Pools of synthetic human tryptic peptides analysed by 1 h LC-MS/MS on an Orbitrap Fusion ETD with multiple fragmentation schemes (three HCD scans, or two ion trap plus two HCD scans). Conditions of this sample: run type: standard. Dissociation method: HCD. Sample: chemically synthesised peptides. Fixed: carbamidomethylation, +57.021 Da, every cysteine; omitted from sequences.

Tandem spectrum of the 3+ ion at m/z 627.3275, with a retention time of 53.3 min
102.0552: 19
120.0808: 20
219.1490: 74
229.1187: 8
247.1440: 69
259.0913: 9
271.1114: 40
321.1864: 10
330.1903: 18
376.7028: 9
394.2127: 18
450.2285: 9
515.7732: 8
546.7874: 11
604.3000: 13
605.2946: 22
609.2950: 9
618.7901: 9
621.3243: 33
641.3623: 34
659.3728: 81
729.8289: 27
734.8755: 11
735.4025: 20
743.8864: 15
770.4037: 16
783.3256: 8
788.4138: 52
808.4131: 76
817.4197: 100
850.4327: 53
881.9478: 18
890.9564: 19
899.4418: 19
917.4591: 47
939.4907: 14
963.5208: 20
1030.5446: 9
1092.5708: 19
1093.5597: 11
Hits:
#1 VFFLDLDLEEPNSLTK (prob. 99%)
Matched intensity: 84% | Bonds covered: 8 of 15 | Neutral mass: 1878.961 Da | Order not shown by the fragments: L4-L6, P11-K16
Peak identities: {"817.4197": "y14^2", "659.3728": "y6", "808.4131": "y14-H2O^2", "219.1490": "a2", "247.1440": "b2", "850.4327": "b7", "788.4138": "y7", "917.4591": "y8", "641.3623": "y6-H2O", "621.3243": "precursor-H2O^3", "735.4025": "b6", "963.5208": "b8", "120.0808": "imm. F", "899.4418": "y8-H2O", "1092.5708": "b9", "102.0552": "imm. E", "890.9564": "y15^2", "330.1903": "y6^2", "881.9478": "y15-H2O^2", "394.2127": "b3", "770.4037": "y7-H2O", "743.8864": "y13^2", "734.8755": "y13-H2O^2", "321.1864": "y6-H2O^2", "259.0913": "int. EE", "1030.5446": "y9", "450.2285": "y8-H2O^2", "515.7732": "y9^2", "229.1187": "int. LD"}